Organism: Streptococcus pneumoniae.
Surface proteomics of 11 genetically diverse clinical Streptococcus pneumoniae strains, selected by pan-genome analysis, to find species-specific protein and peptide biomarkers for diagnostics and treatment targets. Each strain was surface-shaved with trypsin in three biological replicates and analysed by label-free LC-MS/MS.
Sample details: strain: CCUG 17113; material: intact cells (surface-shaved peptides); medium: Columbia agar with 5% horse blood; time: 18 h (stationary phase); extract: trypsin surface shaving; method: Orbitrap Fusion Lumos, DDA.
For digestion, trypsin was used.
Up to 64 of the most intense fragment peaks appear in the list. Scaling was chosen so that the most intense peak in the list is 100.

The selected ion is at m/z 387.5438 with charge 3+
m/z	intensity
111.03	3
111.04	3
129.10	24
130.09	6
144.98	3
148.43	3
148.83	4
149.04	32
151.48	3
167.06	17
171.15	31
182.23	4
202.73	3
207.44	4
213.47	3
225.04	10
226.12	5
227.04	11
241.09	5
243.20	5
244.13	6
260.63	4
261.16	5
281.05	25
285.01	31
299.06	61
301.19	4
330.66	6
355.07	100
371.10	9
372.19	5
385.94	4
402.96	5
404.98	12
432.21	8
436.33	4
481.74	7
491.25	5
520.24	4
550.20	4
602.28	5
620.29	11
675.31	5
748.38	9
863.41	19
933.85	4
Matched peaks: {"y2 +NK": 261.16, "y4 +TE": 491.25, "y5 +E": 620.29, "y6 +K": 748.38, "y7 +D": 863.41, "y7²⁺": 432.21, "y8²⁺ +V": 481.74, "y1-H2O": 129.10, "y1-NH3": 130.09, "y2-NH3": 244.13, "y3-H2O": 372.19, "y5-H2O": 602.28, "a2": 171.15}
Interpretation: VVVDKETENK, 99%
Calculated monoisotopic mass: 1159.6085 Da; Precursor error: +0.9 ppm; Bonds covered: 6 of 9; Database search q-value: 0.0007; Order not fixed by the main ion series: T7-E8, N9-K10